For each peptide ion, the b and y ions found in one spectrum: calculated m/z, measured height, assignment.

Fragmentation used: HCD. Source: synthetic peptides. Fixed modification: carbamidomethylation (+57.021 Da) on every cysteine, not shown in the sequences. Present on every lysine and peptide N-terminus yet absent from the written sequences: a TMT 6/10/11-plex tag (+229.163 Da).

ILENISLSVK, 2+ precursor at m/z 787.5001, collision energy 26
343.254/999 = b1, 376.276/799 = y1, 456.338/470 = b2
475.344/290 = y2, 562.376/549 = y3, 585.381/579 = b3
675.460/250 = y4, 699.424/360 = b4, 762.492/939 = y5
812.508/729 = b5, 875.576/210 = y6, 899.540/270 = b6
989.619/440 = y7, 1012.624/270 = b7, 1099.656/170 = b8
1118.662/360 = y8, 1198.724/140 = b9, 1231.746/619 = y9

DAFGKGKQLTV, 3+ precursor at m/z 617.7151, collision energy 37
118.086/11 = y1, 219.134/117 = y2, 345.197/999 = b1
416.234/330 = b2, 460.277/11 = y4, 489.295/244 = b5++
517.805/43 = b6++, 563.303/223 = b3, 616.411/85 = y7++
620.324/64 = b4, 644.921/276 = y8++, 696.434/53 = b7++
718.456/213 = y9++, 753.974/606 = y10++, 817.006/21 = b9++
874.556/138 = y6, 977.582/32 = b5, 1288.835/11 = y8

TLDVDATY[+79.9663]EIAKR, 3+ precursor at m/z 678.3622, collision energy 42
175.119/979 = y1, 266.692/80 = y2++, 302.211/200 = y3++
331.218/390 = b1, 358.753/340 = y4++, 444.302/190 = b2
544.789/80 = y6++, 559.329/999 = b3, 603.414/130 = y3
630.831/500 = y8++, 658.397/280 = b4, 688.345/120 = y9++
716.498/130 = y4, 737.879/190 = y10++, 773.424/849 = b5
795.392/100 = y11++, 844.461/210 = b6, 851.934/90 = y12++
929.984/100 = b12++, 945.509/140 = b7

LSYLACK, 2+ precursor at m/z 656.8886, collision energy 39
343.254/999 = b1, 376.276/559 = y1, 430.286/719 = b2
536.306/759 = y2, 593.350/709 = b3, 607.344/999 = y3
706.434/719 = b4, 720.428/500 = y4, 777.471/440 = b5
883.491/280 = y5, 937.501/100 = b6, 970.523/669 = y6

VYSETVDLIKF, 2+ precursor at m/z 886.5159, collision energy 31
329.239/639 = b1, 492.302/330 = b2, 523.344/569 = y2
579.334/150 = b3, 636.428/210 = y3, 708.377/280 = b4
749.512/649 = y4, 803.976/999 = b10++, 809.424/230 = b5
864.539/360 = y5, 908.493/180 = b6, 963.608/130 = y6
1023.520/649 = b7, 1064.655/180 = y7, 1136.604/280 = b8
1193.698/90 = y8, 1249.688/260 = b9, 1280.730/220 = y9
1443.793/430 = y10

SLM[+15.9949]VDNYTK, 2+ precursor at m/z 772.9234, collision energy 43
317.202/999 = b1, 376.276/599 = y1, 430.286/619 = b2
477.323/420 = y2, 577.322/80 = b3, 640.387/170 = y3
754.430/320 = y4, 791.417/30 = b5, 869.457/120 = y5
905.460/20 = b6, 968.525/50 = y6

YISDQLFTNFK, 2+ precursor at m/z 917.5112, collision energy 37
376.276/500 = y1, 393.234/999 = b1, 506.318/420 = b2
523.344/320 = y2, 593.350/180 = b3, 637.387/350 = y3
708.377/999 = b4, 738.435/450 = y4, 836.435/579 = b5
885.503/420 = y5, 949.519/410 = b6, 998.587/200 = y6
1096.588/220 = b7, 1126.646/280 = y7, 1197.635/110 = b8
1241.673/70 = y8, 1311.678/130 = b9, 1328.705/260 = y9
1441.789/130 = y10, 1458.747/60 = b10

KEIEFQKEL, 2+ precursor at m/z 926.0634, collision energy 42
479.802/80 = b4++, 587.428/739 = b1, 618.402/400 = y3
716.471/999 = b2, 746.461/250 = y4, 795.995/140 = b7++
829.555/290 = b3, 893.529/410 = y5, 958.597/739 = b4
1022.572/240 = y6, 1105.666/350 = b5, 1135.656/170 = y7
1233.724/280 = b6, 1264.699/90 = y8

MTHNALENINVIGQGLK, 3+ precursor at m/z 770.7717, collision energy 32
300.162/90 = b3++, 357.184/569 = b4++, 361.211/40 = b1
376.276/400 = y1, 392.702/999 = b5++, 449.244/240 = b6++
462.258/60 = b2, 489.360/140 = y2, 513.766/490 = b7++
546.381/350 = y3, 570.787/769 = b8++, 599.317/160 = b3
627.329/320 = b9++, 674.440/120 = y4, 684.351/180 = b10++
713.360/130 = b4, 731.461/709 = y5, 733.885/90 = b11++
784.397/200 = b5, 844.545/390 = y6, 897.481/150 = b6
943.614/90 = y7, 1026.524/110 = b7, 1057.657/120 = y8
1140.567/110 = b8, 1253.651/30 = b9, 1367.694/20 = b10

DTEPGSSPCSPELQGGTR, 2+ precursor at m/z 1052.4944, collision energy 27
175.119/50 = y1, 276.167/10 = y2, 333.188/20 = y3
345.197/310 = b1, 390.210/80 = y4, 446.245/100 = b2
518.268/50 = y5, 575.287/999 = b3, 631.352/130 = y6
672.340/30 = b4, 729.362/50 = b5, 765.354/110 = y15++
816.394/90 = b6, 857.448/110 = y8, 903.426/230 = b7
944.480/50 = y9, 1160.509/40 = b9, 1201.563/160 = y11
1247.541/50 = b10, 1288.595/50 = y12, 1375.627/10 = y13
1473.636/30 = b12, 1529.701/230 = y15, 1586.721/20 = b13
1658.744/20 = y16, 1714.779/10 = b14, 1759.792/20 = y17

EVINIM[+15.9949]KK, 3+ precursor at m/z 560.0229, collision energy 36
359.213/729 = b1, 367.270/220 = y2++, 376.276/999 = y1
440.788/70 = y3++, 458.281/529 = b2, 497.330/60 = y4++
571.365/390 = b3, 610.894/140 = y6++, 651.896/90 = b7++
660.428/220 = y7++, 685.408/460 = b4, 733.534/110 = y2
798.492/210 = b5, 880.569/50 = y3, 945.528/80 = b6
1107.696/30 = y5